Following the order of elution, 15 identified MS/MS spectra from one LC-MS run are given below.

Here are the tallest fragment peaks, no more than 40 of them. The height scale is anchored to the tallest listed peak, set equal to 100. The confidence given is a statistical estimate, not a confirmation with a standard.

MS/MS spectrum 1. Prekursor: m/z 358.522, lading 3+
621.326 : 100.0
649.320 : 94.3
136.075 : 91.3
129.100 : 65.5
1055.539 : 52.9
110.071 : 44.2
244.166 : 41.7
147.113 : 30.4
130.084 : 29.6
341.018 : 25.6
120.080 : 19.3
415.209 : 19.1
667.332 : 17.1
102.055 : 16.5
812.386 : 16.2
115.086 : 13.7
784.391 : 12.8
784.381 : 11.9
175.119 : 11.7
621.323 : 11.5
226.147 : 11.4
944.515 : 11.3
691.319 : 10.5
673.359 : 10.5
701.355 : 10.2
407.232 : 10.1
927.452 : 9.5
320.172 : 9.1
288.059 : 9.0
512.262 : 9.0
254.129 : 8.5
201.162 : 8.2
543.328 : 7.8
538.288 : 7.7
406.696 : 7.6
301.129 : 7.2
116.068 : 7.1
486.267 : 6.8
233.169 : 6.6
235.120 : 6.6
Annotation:
a_1	102.055
Imm-H	110.071
Imm-F	120.080
Imm-Y	136.075
y_1	147.113
PH internal	235.120
y_2	244.166
HY internal	301.129
b_6-18^2	406.696
y_3	407.232
b_3-18	415.209
b_4-18	512.262
FRPH internal	538.288
b_5-18	649.320
b_5	667.332
b_6-18	812.386
b_7	927.452
y_7	944.515
Candidate: EFRPHYPK
Confidence in the match: very strong, 99%
Runners-up: none close
Modified residues: none
Intensity explained: 51%
Bonds covered: 4 of 7
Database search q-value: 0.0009
Residues the ladder does not order: F2-H5

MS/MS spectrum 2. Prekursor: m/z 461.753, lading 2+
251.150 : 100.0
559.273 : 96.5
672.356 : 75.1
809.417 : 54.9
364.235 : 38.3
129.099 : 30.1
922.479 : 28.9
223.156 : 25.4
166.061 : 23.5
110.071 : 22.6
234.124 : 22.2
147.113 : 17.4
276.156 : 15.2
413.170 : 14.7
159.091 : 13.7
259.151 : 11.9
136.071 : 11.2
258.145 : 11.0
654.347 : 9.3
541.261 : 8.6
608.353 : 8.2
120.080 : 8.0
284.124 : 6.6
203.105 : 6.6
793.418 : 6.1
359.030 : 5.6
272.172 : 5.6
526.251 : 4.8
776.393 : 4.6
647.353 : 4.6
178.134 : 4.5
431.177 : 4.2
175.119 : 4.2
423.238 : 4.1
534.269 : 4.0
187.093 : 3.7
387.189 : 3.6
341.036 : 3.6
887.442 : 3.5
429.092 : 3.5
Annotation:
Imm-H	110.071
y_1	147.113
a_2	223.156
b_2	251.150
y_2-18	258.145
y_2	276.156
PGE internal	284.124
b_3	364.235
y_3-18	387.189
PGEE internal	413.170
y_5-18	541.261
y_5	559.273
b_6	647.353
y_6-18	654.347
y_6	672.356
b_7	776.393
y_7	809.417
Candidate: LHLPGEEK
Confidence in the match: very strong, 99%
Runners-up: none close
Modified residues: none
Intensity explained: 70%
Bonds covered: 5 of 7
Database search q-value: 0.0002
Residues the ladder does not order: P4-E6

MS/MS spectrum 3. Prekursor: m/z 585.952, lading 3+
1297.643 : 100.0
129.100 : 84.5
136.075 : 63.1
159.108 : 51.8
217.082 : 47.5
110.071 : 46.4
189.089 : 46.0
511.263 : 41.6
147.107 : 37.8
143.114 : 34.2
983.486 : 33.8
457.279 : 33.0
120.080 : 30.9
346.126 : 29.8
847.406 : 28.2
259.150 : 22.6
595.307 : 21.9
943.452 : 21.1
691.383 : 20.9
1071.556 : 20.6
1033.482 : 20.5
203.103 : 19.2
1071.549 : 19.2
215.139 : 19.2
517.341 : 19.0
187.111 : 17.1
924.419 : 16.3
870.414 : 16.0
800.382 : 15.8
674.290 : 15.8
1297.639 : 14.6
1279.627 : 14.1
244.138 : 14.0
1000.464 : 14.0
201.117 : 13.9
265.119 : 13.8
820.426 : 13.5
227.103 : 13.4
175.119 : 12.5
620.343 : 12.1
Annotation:
Imm-F	120.080
Imm-Y	136.075
a_2	189.089
b_2	217.082
b_3	346.126
y_7	943.452
y_8	1071.549
y_10-18	1279.627
y_10	1297.643
Candidate: SEEIPEKQEQYTFK
Confidence in the match: strong, 90%
Runners-up: none close
Modified residues: none
Intensity explained: 33%
Bonds covered: 5 of 13
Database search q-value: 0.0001
Residues the ladder does not order: S1-E2, P5-E6, Q8-K14

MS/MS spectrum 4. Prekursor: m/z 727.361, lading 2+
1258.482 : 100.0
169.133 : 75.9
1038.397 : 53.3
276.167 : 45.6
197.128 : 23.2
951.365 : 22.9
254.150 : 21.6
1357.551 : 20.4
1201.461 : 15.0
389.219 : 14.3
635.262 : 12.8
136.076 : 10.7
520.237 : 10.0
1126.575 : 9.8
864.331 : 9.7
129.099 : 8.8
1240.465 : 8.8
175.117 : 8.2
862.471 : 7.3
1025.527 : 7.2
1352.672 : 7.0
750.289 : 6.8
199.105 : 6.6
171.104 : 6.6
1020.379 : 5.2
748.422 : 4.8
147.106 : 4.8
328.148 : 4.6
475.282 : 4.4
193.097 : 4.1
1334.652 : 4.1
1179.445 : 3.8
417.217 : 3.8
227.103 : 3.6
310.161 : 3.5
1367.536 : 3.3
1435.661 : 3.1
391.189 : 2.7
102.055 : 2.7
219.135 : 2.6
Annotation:
Imm-E	102.055
Imm-Y	136.076
b_2	199.105
b_3	328.148
y_4	475.282
y_7	748.422
y_8	862.471
y_9	1025.527
y_10	1126.575
y_12-18	1334.652
y_12	1352.672
Candidate: TPETYNSSVTNLK
Confidence in the match: strong, 90%
Runners-up: none close
Modified residues: none
Intensity explained: 12%
Bonds covered: 7 of 12
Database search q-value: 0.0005
Residues the ladder does not order: S7-V9, T10-K13

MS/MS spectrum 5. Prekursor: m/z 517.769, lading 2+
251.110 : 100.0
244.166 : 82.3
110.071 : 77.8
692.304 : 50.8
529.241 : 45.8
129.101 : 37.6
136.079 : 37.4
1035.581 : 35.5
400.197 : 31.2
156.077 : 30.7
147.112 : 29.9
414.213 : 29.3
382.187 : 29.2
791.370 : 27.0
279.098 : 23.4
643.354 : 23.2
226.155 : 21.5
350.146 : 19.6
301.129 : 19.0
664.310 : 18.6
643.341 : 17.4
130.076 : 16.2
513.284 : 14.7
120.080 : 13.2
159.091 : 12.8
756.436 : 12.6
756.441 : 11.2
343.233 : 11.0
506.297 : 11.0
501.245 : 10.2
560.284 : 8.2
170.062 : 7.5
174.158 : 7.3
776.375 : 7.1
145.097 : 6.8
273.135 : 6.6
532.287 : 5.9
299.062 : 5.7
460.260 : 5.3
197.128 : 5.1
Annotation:
Imm-H	110.071
y_1-18	129.101
Imm-Y	136.079
y_1	147.112
VP internal	197.128
y_2-18	226.155
y_2	244.166
HY-28 internal	273.135
b_2	279.098
HY internal	301.129
y_3	343.233
HYV internal	400.197
YLH internal	414.213
y_7^2	460.260
a_4	501.245
y_4	506.297
LHYV internal	513.284
b_4	529.241
y_5	643.354
a_5	664.310
b_5	692.304
y_6	756.441
b_6	791.370
Candidate: DYLHYVPK
Confidence in the match: very strong, 99%
Runners-up: none close
Modified residues: none
Intensity explained: 65%
Bonds covered: 7 of 7
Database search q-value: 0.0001
Residues the ladder does not order: none

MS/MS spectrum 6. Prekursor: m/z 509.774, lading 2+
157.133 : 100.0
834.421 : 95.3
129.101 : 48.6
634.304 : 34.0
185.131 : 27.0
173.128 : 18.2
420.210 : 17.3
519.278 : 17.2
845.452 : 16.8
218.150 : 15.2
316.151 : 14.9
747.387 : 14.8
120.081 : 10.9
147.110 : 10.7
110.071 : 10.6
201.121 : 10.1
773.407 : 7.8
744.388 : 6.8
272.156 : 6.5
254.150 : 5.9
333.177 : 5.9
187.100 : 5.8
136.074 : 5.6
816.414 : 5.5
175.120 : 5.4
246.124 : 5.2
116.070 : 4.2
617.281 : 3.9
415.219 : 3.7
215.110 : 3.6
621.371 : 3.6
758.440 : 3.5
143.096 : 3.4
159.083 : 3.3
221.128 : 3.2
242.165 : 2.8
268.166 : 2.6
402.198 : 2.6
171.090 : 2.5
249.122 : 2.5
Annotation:
y_1-18	129.101
y_1	147.110
a_2	157.133
b_2	185.131
y_2-17	201.121
y_2	218.150
b_3-18	254.150
y_3-17	316.151
y_3	333.177
y_4-18	402.198
SLDV internal	415.219
y_4	420.210
y_5	519.278
y_6-17	617.281
y_6	634.304
y_7	747.387
y_8-18	816.414
y_8	834.421
Candidate: AISLDVSDAK
Confidence in the match: very strong, 99%
Runners-up: none close
Modified residues: none
Intensity explained: 76%
Bonds covered: 8 of 9
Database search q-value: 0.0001
Residues the ladder does not order: A1-I2

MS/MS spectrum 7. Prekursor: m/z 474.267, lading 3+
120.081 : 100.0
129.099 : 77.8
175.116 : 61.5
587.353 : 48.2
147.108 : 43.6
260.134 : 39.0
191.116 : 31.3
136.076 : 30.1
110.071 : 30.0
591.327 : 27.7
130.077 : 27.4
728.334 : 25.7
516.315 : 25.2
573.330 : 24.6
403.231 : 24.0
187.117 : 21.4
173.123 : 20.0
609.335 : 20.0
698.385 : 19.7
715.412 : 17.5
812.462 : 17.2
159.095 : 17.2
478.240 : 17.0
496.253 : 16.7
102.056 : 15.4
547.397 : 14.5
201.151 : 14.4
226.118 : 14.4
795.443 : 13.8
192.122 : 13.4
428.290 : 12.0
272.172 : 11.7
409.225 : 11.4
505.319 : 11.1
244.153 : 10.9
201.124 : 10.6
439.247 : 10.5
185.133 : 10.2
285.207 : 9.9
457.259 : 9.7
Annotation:
Imm-H	110.071
b_2	201.124
y_3	403.231
b_4	409.225
b_5-18	478.240
b_5	496.253
y_4	516.315
y_5	587.353
b_6-18	591.327
b_6	609.335
y_6-17	698.385
y_6	715.412
y_7-17	795.443
y_7	812.462
Candidate: LSHASIPQAILDR
Confidence in the match: very strong, 99%
Runners-up: none close
Modified residues: none
Intensity explained: 31%
Bonds covered: 8 of 12
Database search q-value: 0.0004
Residues the ladder does not order: L1-S2, H3-A4, L11-R13

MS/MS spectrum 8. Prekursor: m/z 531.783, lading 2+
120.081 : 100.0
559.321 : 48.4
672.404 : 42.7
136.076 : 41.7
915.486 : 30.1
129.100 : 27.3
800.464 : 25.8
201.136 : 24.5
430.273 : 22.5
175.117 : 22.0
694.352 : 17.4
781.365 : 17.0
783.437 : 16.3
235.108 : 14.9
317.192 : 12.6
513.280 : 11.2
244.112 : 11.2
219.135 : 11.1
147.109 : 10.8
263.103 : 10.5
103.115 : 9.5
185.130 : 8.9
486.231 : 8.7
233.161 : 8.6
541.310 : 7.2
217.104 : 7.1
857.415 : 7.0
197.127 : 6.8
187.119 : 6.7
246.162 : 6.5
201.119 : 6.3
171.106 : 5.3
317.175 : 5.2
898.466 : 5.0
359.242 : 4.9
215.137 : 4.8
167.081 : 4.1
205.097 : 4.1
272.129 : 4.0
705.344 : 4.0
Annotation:
Imm-F	120.081
y_1	175.117
a_2	235.108
b_2	263.103
y_3	317.192
y_4	430.273
b_4-18	486.231
y_5-18	541.310
y_5	559.321
y_6	672.404
y_7-17	783.437
y_7	800.464
y_8-17	898.466
y_8	915.486
Candidate: FDQLELAAR
Confidence in the match: very strong, 99%
Runners-up: none close
Modified residues: none
Intensity explained: 57%
Bonds covered: 7 of 8
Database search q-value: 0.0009
Residues the ladder does not order: none

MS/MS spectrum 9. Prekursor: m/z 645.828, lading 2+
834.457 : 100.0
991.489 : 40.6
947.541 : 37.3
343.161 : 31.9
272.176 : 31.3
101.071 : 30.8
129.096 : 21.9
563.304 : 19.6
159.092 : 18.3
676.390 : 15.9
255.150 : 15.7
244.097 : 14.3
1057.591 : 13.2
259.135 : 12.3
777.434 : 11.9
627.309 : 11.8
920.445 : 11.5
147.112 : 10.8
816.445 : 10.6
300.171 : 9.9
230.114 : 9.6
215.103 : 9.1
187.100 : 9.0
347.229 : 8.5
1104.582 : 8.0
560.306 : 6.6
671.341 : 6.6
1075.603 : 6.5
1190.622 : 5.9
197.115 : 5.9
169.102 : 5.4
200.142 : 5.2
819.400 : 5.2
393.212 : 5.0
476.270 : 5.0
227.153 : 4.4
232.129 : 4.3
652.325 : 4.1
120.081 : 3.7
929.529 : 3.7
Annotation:
Imm-Q	101.071
y_1	147.112
Imm-W	159.092
a_2	272.176
b_2	300.171
y_6	560.306
y_7-17	671.341
y_8	819.400
y_9	920.445
y_10	991.489
y_11	1104.582
Candidate: WLATMQGADAVK
Confidence in the match: very strong, 99%
Runners-up: none close
Modified residues: none
Intensity explained: 30%
Bonds covered: 6 of 11
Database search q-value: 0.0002
Residues the ladder does not order: M5-Q6, G7-V11

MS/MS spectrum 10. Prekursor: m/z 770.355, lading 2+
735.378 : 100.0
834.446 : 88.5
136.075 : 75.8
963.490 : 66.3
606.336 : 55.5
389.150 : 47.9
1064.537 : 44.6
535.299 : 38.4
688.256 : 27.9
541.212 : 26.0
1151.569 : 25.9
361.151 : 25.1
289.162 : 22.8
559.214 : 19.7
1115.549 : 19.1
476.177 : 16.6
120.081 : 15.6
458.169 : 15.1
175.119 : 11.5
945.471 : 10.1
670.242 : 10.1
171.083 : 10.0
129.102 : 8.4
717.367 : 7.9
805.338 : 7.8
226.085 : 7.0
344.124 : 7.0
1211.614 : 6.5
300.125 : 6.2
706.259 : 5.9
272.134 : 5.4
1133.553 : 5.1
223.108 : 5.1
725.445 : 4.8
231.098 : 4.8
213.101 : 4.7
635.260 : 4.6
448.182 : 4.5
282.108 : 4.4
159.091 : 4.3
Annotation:
Imm-F	120.081
Imm-Y	136.075
y_1	175.119
b_2	226.085
TE internal	231.098
y_2-17	272.134
y_2	289.162
a_3	361.151
a_4	448.182
b_4-18	458.169
b_4	476.177
y_4	535.299
b_5-18	559.214
y_5	606.336
b_6-18	688.256
y_6-18	717.367
y_6	735.378
b_7	805.338
y_7	834.446
y_8-18	945.471
y_8	963.490
y_9	1064.537
y_10-18	1133.553
y_10	1151.569
Candidate: (pyro)-QNYSTEVEAFVNR
Confidence in the match: very strong, 99%
Runners-up: none close
Modified residues: cyclisation to pyroglutamate on the N-terminus
Intensity explained: 80%
Bonds covered: 10 of 12
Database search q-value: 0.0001
Residues the ladder does not order: Q1-N2, F10-V11

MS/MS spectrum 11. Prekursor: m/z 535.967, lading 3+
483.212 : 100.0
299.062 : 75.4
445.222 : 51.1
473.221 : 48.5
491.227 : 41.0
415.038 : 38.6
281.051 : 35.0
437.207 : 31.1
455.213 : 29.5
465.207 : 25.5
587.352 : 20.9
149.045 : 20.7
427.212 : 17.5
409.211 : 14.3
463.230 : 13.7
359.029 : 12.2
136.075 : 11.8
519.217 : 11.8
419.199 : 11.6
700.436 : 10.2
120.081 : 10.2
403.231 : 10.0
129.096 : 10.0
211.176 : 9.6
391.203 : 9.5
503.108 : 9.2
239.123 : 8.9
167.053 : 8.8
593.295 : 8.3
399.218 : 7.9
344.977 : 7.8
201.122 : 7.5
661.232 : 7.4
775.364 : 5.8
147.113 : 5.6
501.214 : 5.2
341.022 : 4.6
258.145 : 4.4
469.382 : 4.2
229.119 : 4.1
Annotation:
Imm-Y	136.075
y_1	147.113
a_2	201.122
b_2	229.119
y_2-17	258.145
y_4	403.231
y_6	587.352
y_7	700.436
b_7-18	775.364
Candidate: IDISNYSLILAGAQK
Confidence in the match: strong, 90%
Runners-up: none close
Modified residues: none
Intensity explained: 10%
Bonds covered: 5 of 14
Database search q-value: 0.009
Residues the ladder does not order: I1-D2, I3-L8, L10-A11, G12-Q14

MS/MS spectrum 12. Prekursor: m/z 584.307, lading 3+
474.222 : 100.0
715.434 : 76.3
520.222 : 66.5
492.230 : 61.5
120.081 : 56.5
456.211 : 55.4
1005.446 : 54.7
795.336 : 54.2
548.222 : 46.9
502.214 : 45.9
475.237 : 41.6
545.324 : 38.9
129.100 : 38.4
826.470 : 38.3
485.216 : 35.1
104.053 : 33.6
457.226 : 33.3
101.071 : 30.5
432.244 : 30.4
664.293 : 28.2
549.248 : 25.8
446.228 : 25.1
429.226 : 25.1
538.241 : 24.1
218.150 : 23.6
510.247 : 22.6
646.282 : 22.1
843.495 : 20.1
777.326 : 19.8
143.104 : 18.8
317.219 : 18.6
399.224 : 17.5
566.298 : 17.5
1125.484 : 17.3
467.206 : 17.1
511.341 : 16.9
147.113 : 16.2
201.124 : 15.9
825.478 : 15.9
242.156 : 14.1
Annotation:
Imm-Q	101.071
Imm-M	104.053
Imm-F	120.081
y_1	147.113
y_2-17	201.124
y_2	218.150
y_3	317.219
GIID internal	399.224
y_4	432.244
b_10-18^2	538.241
y_5	545.324
b_6-18	646.282
b_6	664.293
y_7	715.434
b_7-18	777.326
b_7	795.336
y_8-18	825.478
y_8-17	826.470
y_8	843.495
Candidate: GDKFDTMLQGIIDVAK
Confidence in the match: very strong, 99%
Runners-up: none close
Modified residues: none
Intensity explained: 43%
Bonds covered: 9 of 15
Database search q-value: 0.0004
Residues the ladder does not order: G1-T6, G10-I11

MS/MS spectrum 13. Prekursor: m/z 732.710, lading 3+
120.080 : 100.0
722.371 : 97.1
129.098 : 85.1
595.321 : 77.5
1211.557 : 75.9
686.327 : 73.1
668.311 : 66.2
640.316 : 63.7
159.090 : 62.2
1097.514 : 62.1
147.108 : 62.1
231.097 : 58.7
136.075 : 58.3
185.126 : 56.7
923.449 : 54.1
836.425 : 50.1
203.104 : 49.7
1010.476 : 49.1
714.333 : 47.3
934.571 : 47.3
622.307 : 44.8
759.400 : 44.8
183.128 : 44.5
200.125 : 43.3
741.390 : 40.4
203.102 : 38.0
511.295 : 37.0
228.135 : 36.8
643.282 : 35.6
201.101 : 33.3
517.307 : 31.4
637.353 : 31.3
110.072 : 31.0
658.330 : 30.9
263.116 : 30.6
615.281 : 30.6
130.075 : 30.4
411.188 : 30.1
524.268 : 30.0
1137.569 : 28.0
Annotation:
Imm-F	120.080
b_2	228.135
b_4-17	411.188
y_4	524.268
y_6	722.371
b_7-18	741.390
b_7	759.400
y_7	836.425
y_8	923.449
y_9	1010.476
y_10	1097.514
y_11	1211.557
Candidate: QVEALFALLNSSSNPTETFK
Confidence in the match: strong, 90%
Runners-up: none close
Modified residues: none
Intensity explained: 34%
Bonds covered: 9 of 19
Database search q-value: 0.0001
Residues the ladder does not order: Q1-V2, E3-A7, P15-T16, E17-K20

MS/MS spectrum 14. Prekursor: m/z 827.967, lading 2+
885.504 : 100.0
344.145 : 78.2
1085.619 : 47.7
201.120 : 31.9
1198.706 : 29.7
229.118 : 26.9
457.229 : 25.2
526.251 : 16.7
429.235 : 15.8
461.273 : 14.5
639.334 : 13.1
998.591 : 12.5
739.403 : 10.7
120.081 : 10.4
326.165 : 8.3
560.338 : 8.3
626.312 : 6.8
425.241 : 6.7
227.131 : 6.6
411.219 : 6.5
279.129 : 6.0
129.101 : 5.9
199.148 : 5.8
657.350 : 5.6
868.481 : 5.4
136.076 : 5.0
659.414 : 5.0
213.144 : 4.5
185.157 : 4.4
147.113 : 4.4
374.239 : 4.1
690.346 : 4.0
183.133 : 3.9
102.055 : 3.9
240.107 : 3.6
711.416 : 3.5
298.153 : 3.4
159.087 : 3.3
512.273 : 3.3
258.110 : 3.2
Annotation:
Imm-E	102.055
y_1-18	129.101
y_1	147.113
a_2	201.120
b_2	229.118
b_3	344.145
y_3	374.239
PEVV internal	425.241
a_4	429.235
b_4	457.229
y_4	461.273
PEVVS internal	512.273
y_5	560.338
PEVVSN internal	626.312
b_6-18	639.334
b_6	657.350
y_6	659.414
y_8-17	868.481
y_8	885.504
y_9	998.591
y_10	1085.619
y_11	1198.706
Candidate: DLDIISIPEVVSNIK
Confidence in the match: very strong, 99%
Runners-up: none close
Modified residues: none
Intensity explained: 81%
Bonds covered: 11 of 14
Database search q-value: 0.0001
Residues the ladder does not order: D1-L2, P8-E9, N13-I14

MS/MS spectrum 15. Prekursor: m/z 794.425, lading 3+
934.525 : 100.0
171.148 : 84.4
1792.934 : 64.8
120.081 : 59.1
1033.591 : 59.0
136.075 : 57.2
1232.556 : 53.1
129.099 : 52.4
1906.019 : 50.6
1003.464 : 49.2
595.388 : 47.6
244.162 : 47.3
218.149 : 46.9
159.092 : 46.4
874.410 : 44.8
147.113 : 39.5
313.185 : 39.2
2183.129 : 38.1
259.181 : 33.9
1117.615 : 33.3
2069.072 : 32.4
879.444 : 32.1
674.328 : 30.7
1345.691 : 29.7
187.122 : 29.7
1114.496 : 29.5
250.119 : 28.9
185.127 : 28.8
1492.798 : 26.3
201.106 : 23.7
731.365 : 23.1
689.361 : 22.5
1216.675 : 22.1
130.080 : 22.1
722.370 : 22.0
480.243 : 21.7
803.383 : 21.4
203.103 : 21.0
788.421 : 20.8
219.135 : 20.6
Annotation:
Imm-F	120.081
Imm-Y	136.075
y_1	147.113
a_2	171.148
y_2	218.149
b_3	313.185
p-18^3	788.421
y_10	1117.615
y_11	1216.675
y_13	1492.798
y_16	1792.934
y_17	1906.019
y_18	2069.072
y_19	2183.129
Candidate: VVNYINSVFEVIKDESEVVAK
Confidence in the match: strong, 90%
Runners-up: none close
Modified residues: none
Intensity explained: 40%
Bonds covered: 9 of 20
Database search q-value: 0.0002
Residues the ladder does not order: N6-V8, F9-E10, I12-V19

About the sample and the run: The protease here was trypsin.